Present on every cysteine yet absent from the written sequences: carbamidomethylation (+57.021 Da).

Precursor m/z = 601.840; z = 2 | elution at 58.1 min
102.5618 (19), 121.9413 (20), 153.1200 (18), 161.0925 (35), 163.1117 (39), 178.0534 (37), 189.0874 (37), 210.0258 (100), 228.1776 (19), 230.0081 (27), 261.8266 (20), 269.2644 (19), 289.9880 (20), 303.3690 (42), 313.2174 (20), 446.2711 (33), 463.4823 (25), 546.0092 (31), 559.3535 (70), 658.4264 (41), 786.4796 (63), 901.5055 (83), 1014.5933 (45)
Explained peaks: y8 (901.51), y5 (559.35), y7 (786.48), y9 (1014.59), y6 (658.43), b2 (189.09), a2 (161.09), y4 (446.27)
Match: TSLDQVLASLR
P(correct): 0.99
PTMs: none | Molecular formula: C51H91N15O18 | Intensity explained: 47% | Bond coverage: 6 of 10 | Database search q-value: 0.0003 | Observed mass: 1201.665 Da | Order taken from the database: T1-S2, A8-R11

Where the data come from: Enzyme: trypsin. Mass spectrometer: Q Exactive. Fragmentation method: HCD.